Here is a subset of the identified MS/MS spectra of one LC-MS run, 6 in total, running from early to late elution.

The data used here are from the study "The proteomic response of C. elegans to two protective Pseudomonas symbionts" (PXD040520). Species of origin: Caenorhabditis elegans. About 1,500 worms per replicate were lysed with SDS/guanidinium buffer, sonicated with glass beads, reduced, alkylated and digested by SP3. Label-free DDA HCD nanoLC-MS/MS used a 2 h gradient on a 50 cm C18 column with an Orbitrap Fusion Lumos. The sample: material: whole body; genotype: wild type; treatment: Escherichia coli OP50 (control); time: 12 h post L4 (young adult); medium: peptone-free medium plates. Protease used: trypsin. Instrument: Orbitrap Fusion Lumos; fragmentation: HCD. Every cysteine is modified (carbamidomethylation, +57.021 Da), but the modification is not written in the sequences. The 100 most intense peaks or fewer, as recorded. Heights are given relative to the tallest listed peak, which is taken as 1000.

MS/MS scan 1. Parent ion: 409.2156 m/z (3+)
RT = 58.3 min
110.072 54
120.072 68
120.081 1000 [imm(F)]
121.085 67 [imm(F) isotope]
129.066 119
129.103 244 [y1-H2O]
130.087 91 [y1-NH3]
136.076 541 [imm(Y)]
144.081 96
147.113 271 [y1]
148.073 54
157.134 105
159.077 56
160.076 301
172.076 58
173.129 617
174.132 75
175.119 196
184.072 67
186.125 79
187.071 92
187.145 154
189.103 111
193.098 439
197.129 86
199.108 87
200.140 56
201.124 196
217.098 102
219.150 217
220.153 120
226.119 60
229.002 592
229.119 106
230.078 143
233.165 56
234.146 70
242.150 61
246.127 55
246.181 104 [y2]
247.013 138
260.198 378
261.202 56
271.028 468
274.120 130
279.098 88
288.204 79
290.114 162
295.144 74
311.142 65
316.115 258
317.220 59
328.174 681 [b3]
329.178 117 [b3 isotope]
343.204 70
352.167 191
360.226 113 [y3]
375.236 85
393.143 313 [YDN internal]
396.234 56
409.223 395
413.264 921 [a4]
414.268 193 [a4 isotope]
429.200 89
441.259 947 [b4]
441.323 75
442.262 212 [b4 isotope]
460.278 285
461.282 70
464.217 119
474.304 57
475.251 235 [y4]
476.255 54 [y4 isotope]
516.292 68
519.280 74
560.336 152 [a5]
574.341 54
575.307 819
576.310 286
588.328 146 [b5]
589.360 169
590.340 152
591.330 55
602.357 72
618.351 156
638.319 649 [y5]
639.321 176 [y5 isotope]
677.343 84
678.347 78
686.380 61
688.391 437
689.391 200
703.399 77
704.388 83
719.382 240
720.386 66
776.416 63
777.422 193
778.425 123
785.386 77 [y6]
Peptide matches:
- RGNLFYDNVK (99%)
PTMs: none
Backbone bonds with an ion: 7 of 9
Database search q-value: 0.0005
From protein: 4-hydroxyphenylpyruvate dioxygenase (hpd-1, Q22633)
Species: Caenorhabditis elegans
Order not shown by the fragments: R1-N3

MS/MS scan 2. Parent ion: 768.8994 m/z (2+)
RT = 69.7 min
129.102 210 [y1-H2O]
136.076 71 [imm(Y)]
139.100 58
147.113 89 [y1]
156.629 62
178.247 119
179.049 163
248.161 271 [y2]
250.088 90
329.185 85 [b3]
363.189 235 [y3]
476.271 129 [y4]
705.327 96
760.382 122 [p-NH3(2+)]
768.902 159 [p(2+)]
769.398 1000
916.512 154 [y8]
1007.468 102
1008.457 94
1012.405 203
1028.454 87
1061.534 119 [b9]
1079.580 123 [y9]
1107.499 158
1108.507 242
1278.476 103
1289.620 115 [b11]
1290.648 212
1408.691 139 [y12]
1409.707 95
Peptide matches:
- KAEEYAQQLIDTK (99%)
PTMs: none
Backbone bonds with an ion: 8 of 12
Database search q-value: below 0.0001
From protein: Alanine--tRNA ligase, cytoplasmic (aars-2, O01541)
Species: Caenorhabditis elegans
Order not shown by the fragments: A2-E3, A6-L9

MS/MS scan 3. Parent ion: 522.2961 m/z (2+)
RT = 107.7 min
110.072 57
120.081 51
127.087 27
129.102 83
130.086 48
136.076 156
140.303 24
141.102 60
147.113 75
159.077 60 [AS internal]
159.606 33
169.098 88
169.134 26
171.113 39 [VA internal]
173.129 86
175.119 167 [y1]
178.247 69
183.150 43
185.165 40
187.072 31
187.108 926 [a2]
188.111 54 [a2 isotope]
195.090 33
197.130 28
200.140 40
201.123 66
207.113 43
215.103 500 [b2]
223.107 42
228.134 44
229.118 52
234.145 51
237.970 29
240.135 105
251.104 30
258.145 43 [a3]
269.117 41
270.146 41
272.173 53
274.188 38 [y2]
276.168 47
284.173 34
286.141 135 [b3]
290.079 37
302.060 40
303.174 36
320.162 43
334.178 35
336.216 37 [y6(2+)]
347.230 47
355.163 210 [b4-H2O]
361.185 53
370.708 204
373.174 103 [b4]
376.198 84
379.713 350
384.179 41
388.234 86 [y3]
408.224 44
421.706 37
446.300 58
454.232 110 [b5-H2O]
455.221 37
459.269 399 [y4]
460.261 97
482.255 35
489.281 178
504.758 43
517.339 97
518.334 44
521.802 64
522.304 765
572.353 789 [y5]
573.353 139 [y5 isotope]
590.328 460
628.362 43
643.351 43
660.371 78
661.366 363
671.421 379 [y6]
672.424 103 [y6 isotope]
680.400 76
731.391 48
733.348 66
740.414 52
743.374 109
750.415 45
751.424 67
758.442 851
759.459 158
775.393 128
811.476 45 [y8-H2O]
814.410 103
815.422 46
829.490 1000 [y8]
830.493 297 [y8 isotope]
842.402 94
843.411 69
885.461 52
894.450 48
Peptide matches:
- DVASVLANVR (99%)
PTMs: none
Backbone bonds with an ion: 8 of 9
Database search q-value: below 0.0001
From protein: VWFA domain-containing protein (CELE_R193.2, Q9N5F6)
Species: Caenorhabditis elegans
Order not shown by the fragments: D1-V2

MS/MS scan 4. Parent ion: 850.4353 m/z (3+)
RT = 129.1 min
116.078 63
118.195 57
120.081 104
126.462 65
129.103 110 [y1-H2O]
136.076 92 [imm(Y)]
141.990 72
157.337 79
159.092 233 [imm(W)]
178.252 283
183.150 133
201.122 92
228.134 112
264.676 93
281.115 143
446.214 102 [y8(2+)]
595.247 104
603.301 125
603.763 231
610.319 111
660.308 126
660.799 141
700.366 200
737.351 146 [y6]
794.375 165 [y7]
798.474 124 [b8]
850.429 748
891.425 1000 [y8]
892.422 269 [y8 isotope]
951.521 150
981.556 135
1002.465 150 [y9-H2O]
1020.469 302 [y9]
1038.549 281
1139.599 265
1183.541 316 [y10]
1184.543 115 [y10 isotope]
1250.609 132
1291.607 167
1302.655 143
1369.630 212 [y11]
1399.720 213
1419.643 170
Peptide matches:
- VKDIITGAPIATWYEPGETWSSK (90%)
PTMs: none
Backbone bonds with an ion: 7 of 22
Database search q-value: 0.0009
From protein: Dipeptidyl peptidase 3 (dpt-1, G5ECW7)
Species: Caenorhabditis elegans
Order not shown by the fragments: V1-A8, P9-T12, E18-K23

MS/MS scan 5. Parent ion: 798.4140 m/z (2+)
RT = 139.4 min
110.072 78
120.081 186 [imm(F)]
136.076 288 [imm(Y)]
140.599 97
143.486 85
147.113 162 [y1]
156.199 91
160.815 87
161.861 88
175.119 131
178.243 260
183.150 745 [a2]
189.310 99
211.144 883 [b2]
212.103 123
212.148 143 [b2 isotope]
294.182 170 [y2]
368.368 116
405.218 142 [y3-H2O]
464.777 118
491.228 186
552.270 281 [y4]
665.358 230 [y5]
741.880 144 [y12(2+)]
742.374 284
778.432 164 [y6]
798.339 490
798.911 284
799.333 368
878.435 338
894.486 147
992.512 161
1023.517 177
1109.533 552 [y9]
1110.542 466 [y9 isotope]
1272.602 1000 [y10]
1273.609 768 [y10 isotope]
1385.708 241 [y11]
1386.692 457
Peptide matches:
- LPIYSEDLIEEFK (99%)
PTMs: none
Backbone bonds with an ion: 9 of 12
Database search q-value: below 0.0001
From protein: Myosin-11 (nmy-1, Q20641)
Species: Caenorhabditis elegans
Order not shown by the fragments: S5-D7

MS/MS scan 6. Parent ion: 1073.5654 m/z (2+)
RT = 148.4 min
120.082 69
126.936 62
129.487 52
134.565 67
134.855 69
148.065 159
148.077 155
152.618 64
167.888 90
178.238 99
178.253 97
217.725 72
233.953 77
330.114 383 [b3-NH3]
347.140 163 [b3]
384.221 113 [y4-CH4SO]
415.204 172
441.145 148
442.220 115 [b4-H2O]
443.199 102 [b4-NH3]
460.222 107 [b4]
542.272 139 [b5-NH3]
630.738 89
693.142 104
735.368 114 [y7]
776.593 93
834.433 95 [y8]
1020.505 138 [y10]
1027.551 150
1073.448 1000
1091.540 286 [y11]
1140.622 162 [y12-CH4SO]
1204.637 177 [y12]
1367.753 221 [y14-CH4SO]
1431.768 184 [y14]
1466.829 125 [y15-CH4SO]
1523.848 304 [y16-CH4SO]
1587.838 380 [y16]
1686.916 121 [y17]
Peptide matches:
- QAM(+15.99)LVGVNLLADAVSVTM(+15.99)GPK (90%)
PTMs: oxidation on M3 and oxidation on M18
Backbone bonds with an ion: 9 of 20
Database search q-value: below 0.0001
From protein: Chaperonin homolog Hsp-60, mitochondrial (hsp-60, P50140)
Species: Caenorhabditis elegans
Order not shown by the fragments: Q1-M3, G6-V7, N8-L9, D12-A13, S15-K21